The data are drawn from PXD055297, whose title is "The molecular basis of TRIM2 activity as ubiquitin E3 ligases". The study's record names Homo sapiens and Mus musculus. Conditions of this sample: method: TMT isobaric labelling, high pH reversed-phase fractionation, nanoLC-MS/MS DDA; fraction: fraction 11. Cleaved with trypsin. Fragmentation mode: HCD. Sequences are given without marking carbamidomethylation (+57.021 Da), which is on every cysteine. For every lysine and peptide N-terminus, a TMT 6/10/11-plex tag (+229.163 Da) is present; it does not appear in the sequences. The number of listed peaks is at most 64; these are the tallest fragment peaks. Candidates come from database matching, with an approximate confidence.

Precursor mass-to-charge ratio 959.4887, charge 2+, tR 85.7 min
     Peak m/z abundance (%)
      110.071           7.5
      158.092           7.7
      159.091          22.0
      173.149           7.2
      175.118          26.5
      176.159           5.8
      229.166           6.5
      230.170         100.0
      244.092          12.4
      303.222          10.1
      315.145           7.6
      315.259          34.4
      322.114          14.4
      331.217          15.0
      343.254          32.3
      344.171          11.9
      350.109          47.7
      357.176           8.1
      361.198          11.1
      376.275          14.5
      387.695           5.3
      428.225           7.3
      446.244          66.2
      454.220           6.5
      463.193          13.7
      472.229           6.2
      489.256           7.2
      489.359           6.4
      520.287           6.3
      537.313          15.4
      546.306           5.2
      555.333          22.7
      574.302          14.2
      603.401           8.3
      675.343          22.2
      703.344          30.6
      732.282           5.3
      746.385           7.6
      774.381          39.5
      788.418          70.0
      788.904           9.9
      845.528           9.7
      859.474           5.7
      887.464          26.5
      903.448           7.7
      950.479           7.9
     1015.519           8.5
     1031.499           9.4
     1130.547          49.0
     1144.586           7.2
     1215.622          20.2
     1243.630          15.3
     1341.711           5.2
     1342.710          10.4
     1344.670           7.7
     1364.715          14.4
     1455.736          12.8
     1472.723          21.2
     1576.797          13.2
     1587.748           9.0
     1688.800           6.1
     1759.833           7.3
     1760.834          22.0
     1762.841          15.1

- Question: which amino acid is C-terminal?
  Residue: arginine (R).

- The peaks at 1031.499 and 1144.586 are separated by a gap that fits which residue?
  Gap of 113.087 observed, consistent with residue mass 113.084 for leucine or isoleucine (L/I).

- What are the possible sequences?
  TDQEAIQDLWQWR (confidence 0.99)

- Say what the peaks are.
  * 230.170 = cleaved tag
* 788.418 = y5
* 446.244 = b2
* 1130.547 = b8
* 774.381 = b5
* 703.344 = b4
* 175.118 = y1
* 887.464 = b6
* 159.091 = W immonium
* 1472.723 = y11
* 1215.622 = y9
* 1243.630 = b9
* 331.217 = b1
* 574.302 = b3
* 244.092 = internal-DQ
* 344.171 = y2-NH3
* 361.198 = y2
* 303.222 = a1
* 1031.499 = y7
* 1587.748 = y12
* 1015.519 = b7
* 357.176 = internal-IQD
* 950.479 = precursor-H2O²⁺
* 1344.670 = y10
* 158.092 = y1-NH3
* 903.448 = y6
* 746.385 = a5
* 315.145 = internal-WQ
* 428.225 = internal-LWQ
* 1144.586 = y8
* 489.256 = y3
* 472.229 = y3-NH3
* 859.474 = a6
* 546.306 = a3